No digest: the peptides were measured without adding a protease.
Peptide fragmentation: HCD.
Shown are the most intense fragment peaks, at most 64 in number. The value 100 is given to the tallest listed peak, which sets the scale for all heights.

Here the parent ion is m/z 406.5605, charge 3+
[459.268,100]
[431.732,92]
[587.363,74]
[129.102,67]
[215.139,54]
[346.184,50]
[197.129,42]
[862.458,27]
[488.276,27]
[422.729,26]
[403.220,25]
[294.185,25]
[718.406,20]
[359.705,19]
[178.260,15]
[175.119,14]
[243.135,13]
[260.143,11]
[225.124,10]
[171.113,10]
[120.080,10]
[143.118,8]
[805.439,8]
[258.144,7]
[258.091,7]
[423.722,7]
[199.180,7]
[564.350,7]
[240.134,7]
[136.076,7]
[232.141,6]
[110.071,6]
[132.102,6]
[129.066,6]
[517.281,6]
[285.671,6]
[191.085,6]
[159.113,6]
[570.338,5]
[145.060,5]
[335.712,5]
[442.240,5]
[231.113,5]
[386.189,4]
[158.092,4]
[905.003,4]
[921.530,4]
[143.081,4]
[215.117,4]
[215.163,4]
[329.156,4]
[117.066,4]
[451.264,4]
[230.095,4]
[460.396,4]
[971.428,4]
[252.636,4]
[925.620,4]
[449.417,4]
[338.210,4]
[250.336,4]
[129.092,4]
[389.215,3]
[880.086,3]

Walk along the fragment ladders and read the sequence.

With a charge of 3+, the precursor at m/z 406.5605 amounts to 1216.660 Da as a neutral molecule.

Reading the y ions from the C-terminus, with water plus a proton (19.018) as the start:
y1 175.119: +156.101 = R
y2 232.141: +57.022 = G
y3 346.184: +114.043 = N
y4 459.268: +113.084 = L/I
y5 587.363: +128.095 = K
y6 718.406: +131.043 = M
y7 805.439: +87.033 = S
y8 862.458: +57.019 = G
Interval from the last y ion to the full peptide (MH+): 355.21 = a stretch of undetermined residues

So far the sequence reads [355.21 Da]GSMKLNGR, with masses in place of the unread parts. L stands for leucine or isoleucine, which have the same mass.

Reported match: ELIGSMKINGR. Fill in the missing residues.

The gap of 355.21 is ELI, calculated 355.211.
The whole peptide comes to 1216.660 Da, against 1216.660 measured.

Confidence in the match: 99%
Peak labels:
int. GS-CO 117.066
int. IG-CO 143.118
int. GS 145.060
y(1)-NH3 158.092
int. IG 171.113
y(1) 175.119
y(2)-NH3 215.117
a(2) 215.139
b(2)-H2O 225.124
y(2) 232.141
int. IGS-H2O 240.134
b(2) 243.135
int. IGS 258.144
int. MK 260.143
y(5)-NH3++ 285.671
y(5)++ 294.185
y(3)-NH3 329.156
b(3)-H2O 338.210
y(3) 346.184
y(6)++ 359.705
y(7)++ 403.220
y(8)-H2O++ 422.729
y(8)++ 431.732
y(4)-NH3 442.240
y(4) 459.268
y(9)++ 488.276
y(5)-NH3 570.338
y(5) 587.363
y(6) 718.406
y(7) 805.439
y(8) 862.458